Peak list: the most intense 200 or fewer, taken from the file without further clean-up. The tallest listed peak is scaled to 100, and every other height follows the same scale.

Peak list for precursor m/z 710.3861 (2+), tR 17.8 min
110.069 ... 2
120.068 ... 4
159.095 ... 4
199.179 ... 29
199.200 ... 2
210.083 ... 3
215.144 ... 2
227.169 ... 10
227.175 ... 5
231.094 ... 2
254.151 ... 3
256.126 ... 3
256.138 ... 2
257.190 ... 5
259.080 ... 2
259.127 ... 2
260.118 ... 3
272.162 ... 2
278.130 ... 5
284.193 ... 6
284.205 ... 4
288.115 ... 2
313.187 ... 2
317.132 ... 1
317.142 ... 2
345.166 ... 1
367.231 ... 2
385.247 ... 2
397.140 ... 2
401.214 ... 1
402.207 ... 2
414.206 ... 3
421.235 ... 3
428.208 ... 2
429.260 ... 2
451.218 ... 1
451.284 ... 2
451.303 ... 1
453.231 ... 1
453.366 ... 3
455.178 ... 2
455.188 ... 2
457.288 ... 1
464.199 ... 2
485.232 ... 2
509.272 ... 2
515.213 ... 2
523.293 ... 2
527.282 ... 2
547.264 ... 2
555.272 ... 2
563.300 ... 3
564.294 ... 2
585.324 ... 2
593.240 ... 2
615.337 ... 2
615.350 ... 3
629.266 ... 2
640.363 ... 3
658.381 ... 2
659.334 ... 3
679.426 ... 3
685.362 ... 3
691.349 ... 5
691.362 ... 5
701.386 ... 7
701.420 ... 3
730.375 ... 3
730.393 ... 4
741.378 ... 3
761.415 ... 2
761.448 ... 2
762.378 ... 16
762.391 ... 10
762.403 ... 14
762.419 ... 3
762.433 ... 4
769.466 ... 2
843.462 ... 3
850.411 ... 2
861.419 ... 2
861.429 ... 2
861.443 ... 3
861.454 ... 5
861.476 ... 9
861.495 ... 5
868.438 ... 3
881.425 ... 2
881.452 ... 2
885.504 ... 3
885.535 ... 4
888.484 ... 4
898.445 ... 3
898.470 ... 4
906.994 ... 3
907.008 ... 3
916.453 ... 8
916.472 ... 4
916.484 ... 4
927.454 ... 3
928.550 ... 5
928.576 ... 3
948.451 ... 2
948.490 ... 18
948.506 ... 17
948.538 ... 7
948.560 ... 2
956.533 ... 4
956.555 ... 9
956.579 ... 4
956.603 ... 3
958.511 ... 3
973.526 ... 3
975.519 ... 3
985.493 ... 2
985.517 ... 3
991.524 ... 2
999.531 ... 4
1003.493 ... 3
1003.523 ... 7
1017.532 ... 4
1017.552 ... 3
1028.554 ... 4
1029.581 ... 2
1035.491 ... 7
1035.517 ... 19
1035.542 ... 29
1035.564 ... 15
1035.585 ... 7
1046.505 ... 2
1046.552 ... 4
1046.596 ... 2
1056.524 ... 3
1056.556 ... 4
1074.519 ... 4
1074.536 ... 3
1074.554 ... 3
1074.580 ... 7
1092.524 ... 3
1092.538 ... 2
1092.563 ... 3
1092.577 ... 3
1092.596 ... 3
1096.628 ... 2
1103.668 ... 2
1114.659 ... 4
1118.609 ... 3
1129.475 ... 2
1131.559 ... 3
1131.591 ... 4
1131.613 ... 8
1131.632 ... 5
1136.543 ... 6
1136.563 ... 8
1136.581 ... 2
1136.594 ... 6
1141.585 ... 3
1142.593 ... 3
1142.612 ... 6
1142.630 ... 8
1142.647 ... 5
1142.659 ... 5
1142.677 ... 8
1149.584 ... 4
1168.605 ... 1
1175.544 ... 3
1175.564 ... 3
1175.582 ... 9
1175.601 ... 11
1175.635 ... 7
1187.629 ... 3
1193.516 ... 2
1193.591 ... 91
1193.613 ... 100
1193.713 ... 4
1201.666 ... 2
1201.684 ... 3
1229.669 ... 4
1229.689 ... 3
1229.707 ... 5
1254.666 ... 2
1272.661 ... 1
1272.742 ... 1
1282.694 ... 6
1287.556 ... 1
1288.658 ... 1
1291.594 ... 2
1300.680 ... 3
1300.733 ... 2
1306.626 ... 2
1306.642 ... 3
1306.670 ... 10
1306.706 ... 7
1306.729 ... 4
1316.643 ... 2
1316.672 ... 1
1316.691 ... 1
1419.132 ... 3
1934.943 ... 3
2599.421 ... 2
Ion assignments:
120.068 → y1 +T
278.130 → y3 +SA
691.349 → y6 +RAW
762.391 → y7 +A
861.454 → y8 +V
948.490 → y9 +S
1035.517 → y10 +S
1136.563 → y11 +T
1193.591 → y12 +G
1306.670 → y13 +I
227.175 → b2 +II
284.193 → b3 +G
385.247 → b4 +T
658.381 → b7 +SSV
885.504 → b9 +AR
956.555 → b10 +A
1142.630 → b11 +W
1229.669 → b12 +S
615.337 → b12²⁺
1300.680 → b13 +A
260.118 → y3-H2O
843.462 → y8-H2O
1017.532 → y10-H2O
1175.582 → y12-H2O
1288.658 → y13-H2O
367.231 → b4-H2O
640.363 → b7-H2O
563.300 → b11-NH3²⁺
1282.694 → b13-H2O
199.179 → a2
928.550 → a10
1201.666 → a12
701.386 → p-H2O²⁺
254.151 → IGT-H2O internal
272.162 → IGT internal
Match: IIGTSSVARAWSAT - almost certain, 99%
PTMs: none
Formula: C62H102N18O20
Theoretical neutral mass: 1418.7518 Da
Explained intensity: 30%
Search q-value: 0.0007
Source protein: High affinity cationic amino acid transporter 1 (SLC7A1, P30825)
Species: Homo sapiens

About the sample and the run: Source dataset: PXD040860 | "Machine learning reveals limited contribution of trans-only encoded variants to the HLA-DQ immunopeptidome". The sample originates from Homo sapiens. Conditions of this sample: run type: fraction series; strain: IHW09060; material: HLA-homozygous B lymphoblastoid cells; medium: RPMI with 15% fetal bovine serum and sodium pyruvate; extract: HLA-DQ-bound peptides (SPVL3 antibody affinity eluate); fraction: RP-HPLC fraction 21. Was there a digestion step? No, the peptides were measured without protease treatment. The instrument used was TripleTOF 5600.